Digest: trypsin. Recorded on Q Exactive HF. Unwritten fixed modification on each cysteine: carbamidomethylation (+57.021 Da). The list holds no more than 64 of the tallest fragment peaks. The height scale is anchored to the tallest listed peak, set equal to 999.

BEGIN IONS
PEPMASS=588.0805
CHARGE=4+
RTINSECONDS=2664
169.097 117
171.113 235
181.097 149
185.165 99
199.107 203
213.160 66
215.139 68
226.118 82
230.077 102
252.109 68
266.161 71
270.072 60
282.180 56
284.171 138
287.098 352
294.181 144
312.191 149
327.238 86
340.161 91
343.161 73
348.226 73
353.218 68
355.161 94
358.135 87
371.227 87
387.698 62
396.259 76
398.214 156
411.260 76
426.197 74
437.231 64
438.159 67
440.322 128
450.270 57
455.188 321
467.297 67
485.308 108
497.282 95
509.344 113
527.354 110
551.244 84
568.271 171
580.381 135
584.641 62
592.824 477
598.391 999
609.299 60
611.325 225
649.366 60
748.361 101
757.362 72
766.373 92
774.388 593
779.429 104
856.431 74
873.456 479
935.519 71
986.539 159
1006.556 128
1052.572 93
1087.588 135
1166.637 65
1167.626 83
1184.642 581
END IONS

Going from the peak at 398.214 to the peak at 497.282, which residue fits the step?
That is a gap of 99.068, so it matches valine (V) (residue mass 99.068).

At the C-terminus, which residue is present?
The residue is lysine (K).

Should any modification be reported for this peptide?
No, none to report.

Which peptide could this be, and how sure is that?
{"KVVISAPAGNDLPTIVYNVNHK": "99%"}

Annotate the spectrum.
169.097 is internal AP, 171.113 is internal PT-CO, 181.097 is internal PT-H2O, 185.165 is internal VI-CO, 199.107 is internal PT, 213.160 is internal VI, 215.139 is internal TI, 226.118 is internal PAG, 230.077 is internal ND, 252.109 is internal NH, 266.161 is y2-H2O, 284.171 is y2, 287.098 is internal GND, 294.181 is internal LPT-H2O, 312.191 is internal LPT, 327.238 is b3, 340.161 is internal PAGN, 343.161 is internal NDL, 348.226 is b7²⁺, 358.135 is internal AGND, 371.227 is internal VISA, 387.698 is y6²⁺, 398.214 is y3, 411.260 is internal PTIV, 437.231 is y7²⁺, 440.322 is b4, 455.188 is internal PAGND, 497.282 is y4, 509.344 is b5-H2O, 527.354 is b5, 568.271 is internal PAGNDL, 580.381 is b6-H2O, 584.641 is y16³⁺, 592.824 is y10²⁺, 598.391 is b6, 611.325 is y5, 649.366 is y11²⁺, 757.362 is y6-NH3, 774.388 is y6, 856.431 is y7-NH3, 873.456 is y7, 986.539 is y8, 1052.572 is b11, 1087.588 is y9, 1166.637 is y10-H2O, 1184.642 is y10

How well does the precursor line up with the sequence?
The computed m/z is 588.0786; the error is therefore +3.3 ppm.

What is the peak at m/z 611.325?
The ion observed at m/z 611.325 is y5. It represents the last 5 residues (NVNHK), charge 1+.